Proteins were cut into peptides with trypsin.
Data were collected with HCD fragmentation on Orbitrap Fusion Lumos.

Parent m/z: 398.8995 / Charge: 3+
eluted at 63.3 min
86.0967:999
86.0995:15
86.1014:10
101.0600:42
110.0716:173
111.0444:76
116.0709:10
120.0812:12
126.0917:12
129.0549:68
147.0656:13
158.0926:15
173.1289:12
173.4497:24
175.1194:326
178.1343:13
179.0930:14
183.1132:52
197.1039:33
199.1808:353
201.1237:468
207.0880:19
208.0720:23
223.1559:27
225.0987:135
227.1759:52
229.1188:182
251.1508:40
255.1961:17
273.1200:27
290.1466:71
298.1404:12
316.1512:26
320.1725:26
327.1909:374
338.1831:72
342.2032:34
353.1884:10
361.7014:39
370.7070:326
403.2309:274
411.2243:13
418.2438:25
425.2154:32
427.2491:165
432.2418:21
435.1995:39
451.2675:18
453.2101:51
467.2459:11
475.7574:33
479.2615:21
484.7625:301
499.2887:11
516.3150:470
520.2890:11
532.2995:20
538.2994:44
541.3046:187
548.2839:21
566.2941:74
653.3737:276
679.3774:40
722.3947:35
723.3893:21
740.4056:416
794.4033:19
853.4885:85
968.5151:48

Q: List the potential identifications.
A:
1. ILDLSHLLDR	confident, 99%

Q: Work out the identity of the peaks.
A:
L/I immonium	86.0967
H immonium	110.0716
y1-NH3	158.0926
internal LS-CO	173.1289
y1	175.1194
internal LS-H2O	183.1132
internal SH-CO	197.1039
a2	199.1808
internal LS	201.1237
internal SH-H2O	207.0880
internal HL-CO	223.1559
internal SH	225.0987
b2	227.1759
internal LD	229.1188
internal HL	251.1508
y2-NH3	273.1200
y2	290.1466
internal DLS-H2O	298.1404
internal DLS	316.1512
internal LSH-H2O	320.1725
y5++	327.1909
internal LSH	338.1831
b3	342.2032
y6-H2O++	361.7014
y6++	370.7070
y3	403.2309
y7-H2O++	418.2438
y7++	427.2491
internal LSHL	451.2675
internal DLSH	453.2101
y8-H2O++	475.7574
internal HLLD	479.2615
y8++	484.7625
y4-NH3	499.2887
y4	516.3150
y9-H2O++	532.2995
y9++	541.3046
y5	653.3737
b6	679.3774
y6-H2O	722.3947
y6	740.4056
y7	853.4885
y8	968.5151

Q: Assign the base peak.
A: m/z 86.0967 represents L/I immonium, namely the immonium ion of leucine or isoleucine.

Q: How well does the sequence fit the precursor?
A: From the calculated m/z, 398.8996, an error of -0.1 ppm follows.

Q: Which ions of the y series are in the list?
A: y1, y2, y3, y4, y5, y6, y7, y8 and y9.

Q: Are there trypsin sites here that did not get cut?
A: None.